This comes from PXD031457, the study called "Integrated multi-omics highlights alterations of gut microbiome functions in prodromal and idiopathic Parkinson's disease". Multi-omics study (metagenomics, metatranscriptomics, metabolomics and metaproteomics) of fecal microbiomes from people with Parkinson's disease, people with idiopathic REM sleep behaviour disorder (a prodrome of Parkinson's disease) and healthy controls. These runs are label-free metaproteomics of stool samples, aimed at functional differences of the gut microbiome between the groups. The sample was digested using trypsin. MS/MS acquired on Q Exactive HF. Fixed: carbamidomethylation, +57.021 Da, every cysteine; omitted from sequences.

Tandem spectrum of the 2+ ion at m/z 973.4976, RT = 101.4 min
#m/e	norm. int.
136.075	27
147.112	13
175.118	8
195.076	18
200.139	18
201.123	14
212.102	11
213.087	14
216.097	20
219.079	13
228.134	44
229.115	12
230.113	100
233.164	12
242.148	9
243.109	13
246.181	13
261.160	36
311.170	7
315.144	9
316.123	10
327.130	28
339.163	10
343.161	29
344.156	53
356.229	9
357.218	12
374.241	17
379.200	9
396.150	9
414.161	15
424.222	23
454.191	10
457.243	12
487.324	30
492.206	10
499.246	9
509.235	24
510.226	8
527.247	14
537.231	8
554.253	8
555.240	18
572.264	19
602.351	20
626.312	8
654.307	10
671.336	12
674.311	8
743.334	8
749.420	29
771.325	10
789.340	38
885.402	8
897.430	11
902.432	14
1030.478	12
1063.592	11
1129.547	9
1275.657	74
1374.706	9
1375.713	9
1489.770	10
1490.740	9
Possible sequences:
1. TQNLDVPDNSIFDIQVK, 99%
Chemical formula: C85H136N22O30
Calculated mass: 1944.9793 Da
Explained intensity: 62%
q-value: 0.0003
Observed mass: 1944.981 Da
Order not shown by the fragments: T1-Q2, P7-I11
Peak labels:
y1: 147.11
int(NL-CO): 200.14
int(SI): 201.12
b2-H2O: 212.10
b2-NH3: 213.09
int(NL): 228.13
b2: 230.11
int(IF-CO): 233.16
int(IQ): 242.15
int(QN): 243.11
y2: 246.18
int(IF): 261.16
b3-NH3: 327.13
int(NLD): 343.16
b3: 344.16
y3-H2O: 356.23
y3: 374.24
int(PDNS): 414.16
b4: 457.24
y4: 487.32
int(PDNSI): 527.25
b5-H2O: 554.25
b5-NH3: 555.24
b5: 572.26
y5: 602.35
b6-NH3: 654.31
b6: 671.34
int(PDNSIF): 674.31
y6: 749.42
y11: 1275.66